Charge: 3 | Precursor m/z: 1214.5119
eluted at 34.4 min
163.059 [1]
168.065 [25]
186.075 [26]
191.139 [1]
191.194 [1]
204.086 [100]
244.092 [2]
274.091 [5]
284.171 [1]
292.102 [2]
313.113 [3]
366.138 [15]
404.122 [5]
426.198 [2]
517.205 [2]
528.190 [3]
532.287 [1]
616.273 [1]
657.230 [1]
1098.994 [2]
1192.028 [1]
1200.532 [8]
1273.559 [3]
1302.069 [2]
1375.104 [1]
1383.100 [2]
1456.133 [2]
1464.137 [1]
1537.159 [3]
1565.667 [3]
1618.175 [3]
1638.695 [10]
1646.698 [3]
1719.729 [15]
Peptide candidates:
1. DQC[Carbamidomethyl]IVDDITYNVNDTFHK carrying about 1445 Da of N-glycan of unsettled composition, 90%
What each peak is: y2 284.171, y4 532.287, b2 244.092, b3 404.122, b4 517.205, b5 616.273, HexNAc-2H2O oxonium 168.065, HexNAc-H2O oxonium 186.075, HexNAc oxonium 204.086, HexHexNAc oxonium 366.138, Hex2HexNAc oxonium 528.190, Y0(2+) 1098.994, Y1(2+) 1200.532, Y1+Fuc(2+) 1273.559, Y2(2+) 1302.069, Y2+Fuc(2+) 1375.104, Y3(2+) 1383.100, Y4(2+) 1464.137

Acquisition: The protease here was trypsin. Tandem mass spectra were obtained by HCD.